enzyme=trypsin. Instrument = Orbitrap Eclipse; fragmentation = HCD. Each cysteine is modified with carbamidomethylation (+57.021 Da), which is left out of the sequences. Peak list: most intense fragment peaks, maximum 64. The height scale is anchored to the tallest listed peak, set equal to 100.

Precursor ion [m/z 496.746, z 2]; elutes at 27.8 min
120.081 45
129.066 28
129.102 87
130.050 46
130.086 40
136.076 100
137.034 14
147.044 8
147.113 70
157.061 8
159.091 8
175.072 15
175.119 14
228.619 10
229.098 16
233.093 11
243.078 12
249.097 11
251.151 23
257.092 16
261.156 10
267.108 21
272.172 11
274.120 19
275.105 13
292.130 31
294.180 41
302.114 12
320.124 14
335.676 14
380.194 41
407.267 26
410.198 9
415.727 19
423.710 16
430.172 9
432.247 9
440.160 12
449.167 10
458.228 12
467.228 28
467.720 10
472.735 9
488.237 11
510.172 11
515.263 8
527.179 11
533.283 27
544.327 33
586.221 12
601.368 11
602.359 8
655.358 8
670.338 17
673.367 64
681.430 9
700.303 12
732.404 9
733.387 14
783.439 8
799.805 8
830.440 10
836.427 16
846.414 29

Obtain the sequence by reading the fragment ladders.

Precursor neutral mass is 991.477 Da (m/z 496.746, charge state 2+).

For the y series, read from the C-terminus and start from water plus a proton (19.018):
y1 147.113: +128.095 = K
y2 294.180: +147.067 = F
y3 407.267: +113.087 = L/I
y4 544.327: +137.060 = H
y5 673.367: +129.040 = E
y6 836.427: +163.060 = Y
From the final y ion to the whole peptide (MH+): 156.06 = N with the terminal +42.01

b-ion ladder, read starting at the N-terminus, from a single proton (1.007):
b1 157.061: +156.054 = N with the terminal +42.01
b2 320.124: +163.063 = Y
b3 449.167: +129.043 = E
b4 586.221: +137.054 = H
(MH+ - H2O) less the final b ion: 388.25 = an open gap

Answer: the peptide is [+42.0106]-NYEHLFK, with calculated mass 991.476 Da. The masses do not tell L from I, so that choice is not read from the ladders.

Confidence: 0.90
What each peak is:
| m/z | ion |
|---|---|
| 136.076 | immonium Y |
| 129.102 | y1-H2O |
| 147.113 | y1 |
| 673.367 | y5 |
| 120.081 | immonium F |
| 294.180 | y2 |
| 380.194 | internal-EHL |
| 130.086 | y1-NH3 |
| 544.327 | y4 |
| 292.130 | a2 |
| 129.066 | a1 |
| 407.267 | y3 |
| 251.151 | internal-HL |
| 267.108 | internal-EH |
| 836.427 | y6 |
| 320.124 | b2 |
| 586.221 | b4 |
| 302.114 | b2-H2O |
| 249.097 | internal-EH-H2O |
| 488.237 | p-NH3++ |
| 449.167 | b3 |
| 430.172 | internal-YEH |
| 410.198 | y6-NH3++ |
| 655.358 | y5-H2O |
| 157.061 | b1 |